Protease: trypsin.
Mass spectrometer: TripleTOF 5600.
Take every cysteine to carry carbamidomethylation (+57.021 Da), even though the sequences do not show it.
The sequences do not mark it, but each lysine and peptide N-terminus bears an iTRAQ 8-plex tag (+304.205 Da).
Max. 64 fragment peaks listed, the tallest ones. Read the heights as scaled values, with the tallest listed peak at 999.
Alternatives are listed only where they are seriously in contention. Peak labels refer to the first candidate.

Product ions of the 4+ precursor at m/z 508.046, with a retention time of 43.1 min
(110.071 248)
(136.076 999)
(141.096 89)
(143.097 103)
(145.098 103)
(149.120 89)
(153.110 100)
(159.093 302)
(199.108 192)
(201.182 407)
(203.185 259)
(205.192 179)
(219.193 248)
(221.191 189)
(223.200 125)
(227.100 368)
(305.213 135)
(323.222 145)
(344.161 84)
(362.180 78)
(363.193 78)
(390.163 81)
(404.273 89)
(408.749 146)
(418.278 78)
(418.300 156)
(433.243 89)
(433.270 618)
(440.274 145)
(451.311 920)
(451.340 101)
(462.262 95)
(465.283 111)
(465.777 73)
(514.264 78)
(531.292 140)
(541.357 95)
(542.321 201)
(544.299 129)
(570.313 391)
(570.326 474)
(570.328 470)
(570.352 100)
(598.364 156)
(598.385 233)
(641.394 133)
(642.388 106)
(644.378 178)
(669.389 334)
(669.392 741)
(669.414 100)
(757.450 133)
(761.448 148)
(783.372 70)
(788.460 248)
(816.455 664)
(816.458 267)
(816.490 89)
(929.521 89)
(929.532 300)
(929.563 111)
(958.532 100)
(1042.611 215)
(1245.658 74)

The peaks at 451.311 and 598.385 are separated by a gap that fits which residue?
Delta = 147.074; match: phenylalanine (F) (residue mass 147.068).

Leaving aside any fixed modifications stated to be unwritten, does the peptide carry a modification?
No, none to report.

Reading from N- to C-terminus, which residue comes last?
Residue: lysine (K).

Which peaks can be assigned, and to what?
451.311 → y1 +K
598.385 → y2 +F
761.448 → y3 +Y
433.270 → b1 +Q
570.328 → b2 +H
669.392 → b3 +V
816.458 → b4 +F
929.563 → b5 +L
465.283 → b5++
570.352 → b7++ +LP
598.364 → y7-H2O++
641.394 → a3
390.163 → internal-PEY
110.071 → Imm-H
136.076 → Imm-Y
305.213 → intact tag

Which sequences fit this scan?
QHVFLLPEYFK [99%]

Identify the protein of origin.
Ribonuclease H2 subunit B (RNASEH2B, A0ABI7YT78), residues 11 to 21.

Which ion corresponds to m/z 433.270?
What appears at m/z 433.270 is b1, namely the first residue (Q), charge 1+.

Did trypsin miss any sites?
No missed cleavages.